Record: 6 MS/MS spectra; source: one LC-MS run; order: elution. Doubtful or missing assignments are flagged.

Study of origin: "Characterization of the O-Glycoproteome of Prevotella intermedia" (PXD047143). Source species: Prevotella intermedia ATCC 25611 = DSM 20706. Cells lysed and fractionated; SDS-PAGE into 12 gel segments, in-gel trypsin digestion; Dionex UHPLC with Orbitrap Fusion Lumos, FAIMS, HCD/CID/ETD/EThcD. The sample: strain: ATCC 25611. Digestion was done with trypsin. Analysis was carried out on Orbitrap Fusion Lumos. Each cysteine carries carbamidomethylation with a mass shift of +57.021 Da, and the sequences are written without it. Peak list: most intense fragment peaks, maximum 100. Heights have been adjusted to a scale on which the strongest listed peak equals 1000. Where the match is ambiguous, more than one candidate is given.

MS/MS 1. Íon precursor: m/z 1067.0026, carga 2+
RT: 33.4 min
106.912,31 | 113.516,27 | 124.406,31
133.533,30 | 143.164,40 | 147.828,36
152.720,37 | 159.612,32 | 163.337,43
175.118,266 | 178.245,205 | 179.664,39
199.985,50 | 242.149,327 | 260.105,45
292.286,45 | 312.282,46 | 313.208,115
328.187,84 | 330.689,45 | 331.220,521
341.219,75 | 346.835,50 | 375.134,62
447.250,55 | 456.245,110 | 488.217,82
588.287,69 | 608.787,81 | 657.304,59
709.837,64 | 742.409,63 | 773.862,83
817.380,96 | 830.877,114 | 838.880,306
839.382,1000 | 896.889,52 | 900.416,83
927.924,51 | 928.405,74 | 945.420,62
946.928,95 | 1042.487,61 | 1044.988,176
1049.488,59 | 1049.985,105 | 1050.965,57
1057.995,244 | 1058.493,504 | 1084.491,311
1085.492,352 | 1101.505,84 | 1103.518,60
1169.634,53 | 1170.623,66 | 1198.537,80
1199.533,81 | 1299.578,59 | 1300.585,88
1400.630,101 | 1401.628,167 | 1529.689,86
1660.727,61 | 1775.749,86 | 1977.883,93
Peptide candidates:
* GAIVDMQTTNPSGWNNDRR at M+1 0.50
* GAIVDMQ(+0.98)TTNPSGWNNDRR 0.30
* GAIVDMQTTN(+0.98)PSGWNNDRR 0.05
Either deamidation, or the instrument picked a heavier isotope.
Ions assigned for the first candidate:
mz,ion
175.118,y1
242.149,b3
313.208,y2-H2O
328.187,int IVD
331.220,y2
341.219,b4
375.134,int DMQ
456.245,b5
657.304,y5-NH3
838.880,y14++
839.382,y14++ 13C
900.416,b9-NH3
1057.995,precursor-NH3++
1058.493,precursor-NH3++ 13C
1084.491,y9-NH3
1085.492,y9-NH3 13C
1198.537,b12-NH3
1199.533,b12-NH3 13C
1299.578,y11-NH3
1300.585,y11-NH3 13C
1400.630,y12-NH3
1401.628,y12-NH3 13C

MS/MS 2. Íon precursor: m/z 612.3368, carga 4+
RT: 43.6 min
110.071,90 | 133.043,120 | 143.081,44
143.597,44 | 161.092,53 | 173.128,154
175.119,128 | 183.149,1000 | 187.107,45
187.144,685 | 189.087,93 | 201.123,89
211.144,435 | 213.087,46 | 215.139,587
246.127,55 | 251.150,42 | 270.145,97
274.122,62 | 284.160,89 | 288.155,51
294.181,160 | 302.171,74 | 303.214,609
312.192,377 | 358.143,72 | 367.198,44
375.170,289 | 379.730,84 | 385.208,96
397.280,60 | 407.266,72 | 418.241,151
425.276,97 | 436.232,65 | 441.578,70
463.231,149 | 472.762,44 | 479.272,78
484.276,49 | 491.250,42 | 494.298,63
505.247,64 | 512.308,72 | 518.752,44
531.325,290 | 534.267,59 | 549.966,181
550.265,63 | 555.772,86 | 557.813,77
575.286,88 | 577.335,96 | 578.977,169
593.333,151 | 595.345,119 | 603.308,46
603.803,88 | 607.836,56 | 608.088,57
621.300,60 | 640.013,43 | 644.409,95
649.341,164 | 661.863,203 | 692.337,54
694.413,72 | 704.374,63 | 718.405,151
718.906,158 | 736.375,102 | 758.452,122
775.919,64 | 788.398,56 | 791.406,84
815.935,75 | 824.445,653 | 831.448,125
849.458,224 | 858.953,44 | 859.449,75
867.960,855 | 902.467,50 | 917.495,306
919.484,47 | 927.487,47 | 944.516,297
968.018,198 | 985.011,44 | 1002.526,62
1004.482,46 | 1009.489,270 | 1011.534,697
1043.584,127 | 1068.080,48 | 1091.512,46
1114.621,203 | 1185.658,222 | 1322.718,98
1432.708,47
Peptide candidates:
* PITLSTVSPDLHAAVGENLLDKR 0.99
Ions assigned:
mz,ion
110.071,imm(H)
143.081,int AA
143.597,y2-NH3++
161.092,int ST-CO
173.128,int LS-CO
175.119,y1
183.149,a2
187.107,int VS
187.144,int IT-CO
189.087,int ST
201.123,int LS
211.144,b2
213.087,int PD
215.139,int IT
251.150,int LH
270.145,int STV-H2O
284.160,int VSP
288.155,int STV
294.181,b3-H2O
302.171,int TLS
303.214,y2
312.192,b3
379.730,y6++
385.208,int TVSP
397.280,a4
407.266,b4-H2O
418.241,y3
425.276,b4
441.578,y12+++
463.231,int PDLH
472.762,y8++
479.272,y13+++
494.298,b5-H2O
512.308,b5
531.325,y4
534.267,int PDLHA
549.966,y15+++
557.813,y10++
578.977,y16+++
593.333,y11++
595.345,b6-H2O
607.836,precursor-H2O++++
608.088,precursor-H2O++++ 13C
644.409,y5
661.863,y12++
694.413,b7-H2O
718.405,y13++
718.906,y13++ 13C
758.452,y6
775.919,y14++
815.935,y15-NH3++
824.445,y15++
858.953,y16-H2O++
859.449,y16-NH3++
867.960,y16++
917.495,y17++
927.487,y8-NH3
944.516,y8
968.018,y18++
1002.526,y19-H2O++
1011.534,b10
1043.584,y9
1068.080,y20++
1114.621,y10
1185.658,y11
1322.718,y12

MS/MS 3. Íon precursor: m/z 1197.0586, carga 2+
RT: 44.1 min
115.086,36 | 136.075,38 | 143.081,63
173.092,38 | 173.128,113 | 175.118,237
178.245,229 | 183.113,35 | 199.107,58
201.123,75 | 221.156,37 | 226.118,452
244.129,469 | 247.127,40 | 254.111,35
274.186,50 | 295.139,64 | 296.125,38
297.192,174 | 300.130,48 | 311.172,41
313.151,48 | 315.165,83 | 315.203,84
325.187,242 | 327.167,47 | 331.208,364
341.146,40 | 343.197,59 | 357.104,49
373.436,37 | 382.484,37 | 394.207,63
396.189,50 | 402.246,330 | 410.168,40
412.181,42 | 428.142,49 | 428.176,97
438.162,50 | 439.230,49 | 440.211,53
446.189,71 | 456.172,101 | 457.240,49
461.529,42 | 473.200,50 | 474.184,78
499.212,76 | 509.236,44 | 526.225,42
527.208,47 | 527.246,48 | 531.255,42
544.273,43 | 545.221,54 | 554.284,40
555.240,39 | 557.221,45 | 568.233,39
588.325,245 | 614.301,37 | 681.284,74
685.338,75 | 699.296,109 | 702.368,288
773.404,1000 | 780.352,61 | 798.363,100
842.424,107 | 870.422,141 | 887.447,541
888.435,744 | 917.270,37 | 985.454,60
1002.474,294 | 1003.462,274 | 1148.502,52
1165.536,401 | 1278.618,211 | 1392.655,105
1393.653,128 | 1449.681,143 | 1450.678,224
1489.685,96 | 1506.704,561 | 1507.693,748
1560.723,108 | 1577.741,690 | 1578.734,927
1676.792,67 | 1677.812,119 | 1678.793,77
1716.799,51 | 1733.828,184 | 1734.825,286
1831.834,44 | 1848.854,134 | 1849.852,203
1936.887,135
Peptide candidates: no peptide assigned

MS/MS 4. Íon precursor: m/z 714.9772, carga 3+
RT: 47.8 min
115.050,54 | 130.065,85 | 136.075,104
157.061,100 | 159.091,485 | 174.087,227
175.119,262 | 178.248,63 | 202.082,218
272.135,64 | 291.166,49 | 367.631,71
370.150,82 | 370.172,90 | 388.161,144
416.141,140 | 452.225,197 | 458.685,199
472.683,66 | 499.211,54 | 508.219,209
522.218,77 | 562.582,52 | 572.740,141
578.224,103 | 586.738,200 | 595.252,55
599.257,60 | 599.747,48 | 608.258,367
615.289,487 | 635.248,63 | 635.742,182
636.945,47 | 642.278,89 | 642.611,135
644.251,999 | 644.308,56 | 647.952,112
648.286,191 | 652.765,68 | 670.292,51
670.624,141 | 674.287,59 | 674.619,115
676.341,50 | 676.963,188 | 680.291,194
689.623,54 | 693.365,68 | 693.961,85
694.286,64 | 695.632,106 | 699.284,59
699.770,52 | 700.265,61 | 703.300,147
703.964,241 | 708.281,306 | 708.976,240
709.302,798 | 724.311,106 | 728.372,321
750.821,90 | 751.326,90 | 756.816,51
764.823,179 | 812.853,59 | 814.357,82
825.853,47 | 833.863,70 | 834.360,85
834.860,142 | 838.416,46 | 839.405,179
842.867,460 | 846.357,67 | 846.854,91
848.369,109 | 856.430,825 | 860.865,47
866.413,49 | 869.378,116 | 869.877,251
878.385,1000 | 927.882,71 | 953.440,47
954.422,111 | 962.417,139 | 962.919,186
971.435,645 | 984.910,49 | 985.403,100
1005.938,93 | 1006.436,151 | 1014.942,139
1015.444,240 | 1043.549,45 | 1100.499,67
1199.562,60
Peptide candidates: no confident match

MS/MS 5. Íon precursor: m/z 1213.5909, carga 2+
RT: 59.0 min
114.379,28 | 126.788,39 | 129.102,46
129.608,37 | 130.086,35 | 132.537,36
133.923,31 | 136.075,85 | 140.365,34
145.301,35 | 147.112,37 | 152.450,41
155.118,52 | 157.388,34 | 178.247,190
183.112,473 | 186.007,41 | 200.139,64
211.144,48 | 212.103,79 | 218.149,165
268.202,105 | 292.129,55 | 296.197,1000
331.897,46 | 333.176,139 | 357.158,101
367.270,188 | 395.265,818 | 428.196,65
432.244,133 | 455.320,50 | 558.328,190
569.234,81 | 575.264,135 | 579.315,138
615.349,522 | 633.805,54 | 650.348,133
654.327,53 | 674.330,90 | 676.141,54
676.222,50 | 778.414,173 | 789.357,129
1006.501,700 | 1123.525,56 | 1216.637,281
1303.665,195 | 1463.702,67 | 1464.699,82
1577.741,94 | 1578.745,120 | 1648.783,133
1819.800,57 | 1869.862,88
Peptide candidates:
* (+26.02)-VGIVYGYANCSPLPMQAFVDAK 0.90
Ions assigned:
mz,ion
129.102,y1-H2O
130.086,y1-NH3
136.075,imm(Y)
147.112,y1
155.118,a2
183.112,b2
200.139,y2-H2O
211.144,int PL
218.149,y2
268.202,a3
292.129,int GYA
296.197,b3
333.176,y3
357.158,int PMQ
367.270,a4
395.265,b4
428.196,int PMQA
432.244,y4
558.328,b5
575.264,int PMQAF
579.315,y5
615.349,b6
650.348,y6
674.330,int PMQAFV
778.414,b7
1006.501,y9
1123.525,b10
1216.637,y11
1303.665,y12
1463.702,y13
1464.699,y13 13C
1577.741,y14
1578.745,y14 13C
1648.783,b15

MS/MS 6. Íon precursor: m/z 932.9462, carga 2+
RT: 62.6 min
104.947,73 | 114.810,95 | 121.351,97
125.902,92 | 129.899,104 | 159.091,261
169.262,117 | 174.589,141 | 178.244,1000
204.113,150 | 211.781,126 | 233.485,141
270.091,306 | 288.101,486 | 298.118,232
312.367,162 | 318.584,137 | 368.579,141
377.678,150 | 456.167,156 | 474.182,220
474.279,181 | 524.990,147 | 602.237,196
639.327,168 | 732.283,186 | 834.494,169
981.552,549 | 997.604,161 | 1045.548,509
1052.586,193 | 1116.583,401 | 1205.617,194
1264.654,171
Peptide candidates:
* (+42.01)-MNWQFAPQWNLM(+15.99)LK 0.30
* (+42.01)-MNWQFAPQW(+15.99)NLMLK 0.05
The peaks do not settle the modification site.
Ions assigned for the first candidate:
mz,ion
159.091,imm(W)
270.091,b2-H2O
288.101,b2
456.167,b3-H2O
474.182,b3
602.237,b4
639.327,int PQWNL
732.283,b5-NH3
981.552,y8-CH4SO
1045.548,y8
1052.586,y9-CH4SO
1116.583,y9